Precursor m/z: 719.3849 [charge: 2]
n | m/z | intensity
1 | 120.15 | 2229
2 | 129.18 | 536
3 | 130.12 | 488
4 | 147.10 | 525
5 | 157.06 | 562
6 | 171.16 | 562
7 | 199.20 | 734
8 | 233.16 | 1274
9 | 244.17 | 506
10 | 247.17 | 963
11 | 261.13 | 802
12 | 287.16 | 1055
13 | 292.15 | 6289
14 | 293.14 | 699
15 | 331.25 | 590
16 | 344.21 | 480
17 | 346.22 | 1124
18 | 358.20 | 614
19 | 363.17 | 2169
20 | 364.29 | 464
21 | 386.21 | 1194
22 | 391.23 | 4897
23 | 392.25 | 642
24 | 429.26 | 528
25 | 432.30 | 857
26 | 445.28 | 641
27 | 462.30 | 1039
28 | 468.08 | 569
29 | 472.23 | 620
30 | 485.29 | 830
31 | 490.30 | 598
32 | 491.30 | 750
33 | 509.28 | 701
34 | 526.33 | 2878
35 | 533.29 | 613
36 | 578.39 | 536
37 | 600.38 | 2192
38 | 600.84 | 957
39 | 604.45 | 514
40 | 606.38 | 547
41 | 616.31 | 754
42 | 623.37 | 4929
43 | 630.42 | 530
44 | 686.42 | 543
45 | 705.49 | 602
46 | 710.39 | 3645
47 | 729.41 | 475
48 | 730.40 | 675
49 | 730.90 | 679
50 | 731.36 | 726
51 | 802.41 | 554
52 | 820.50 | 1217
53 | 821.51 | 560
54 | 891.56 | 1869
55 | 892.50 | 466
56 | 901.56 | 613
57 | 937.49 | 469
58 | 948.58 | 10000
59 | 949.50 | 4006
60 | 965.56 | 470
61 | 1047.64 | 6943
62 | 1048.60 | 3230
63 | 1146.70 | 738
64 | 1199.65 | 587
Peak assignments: y10 = 948.58, y11 = 1047.64, b3 = 292.15, b4 = 391.23, y10 13C = 949.50, parent-H2O 2+ = 710.39, y11 13C = 1048.60, immonium F = 120.15, b7-H2O = 600.38, a4 = 363.17, y9 = 891.56, y8 = 820.50, a5 = 462.30, y4 = 432.30, y12 = 1146.70, b4 13C = 392.25, b5-H2O = 472.23, y5 = 533.29, y7 = 705.49, b5 = 490.30, y3 = 331.25, y8 13C = 821.51, y8-H2O = 802.41, y1-H2O = 129.18, y1 = 147.10, y6 = 604.45, y9 13C = 892.50
Call: SGFVVGADTATTAIK (0.99)
Modifications: none; Theoretical neutral mass: 1436.7511 Da; Mass error: +2.9 ppm; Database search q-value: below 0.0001; Organism: Nitrosopumilus maritimus; Stretches of unproven order: S1-F3, A13-I14

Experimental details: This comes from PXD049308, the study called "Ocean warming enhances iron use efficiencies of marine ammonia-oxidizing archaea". The sample was sourced from Nitrosopumilus maritimus SCM1. Sample details: strain: SCM1; material: whole cells; medium: trace metal clean medium with 1 mM ammonia. The protease used was trypsin. Data were collected on Orbitrap Fusion. Fragment tolerance: 0.5 m/z.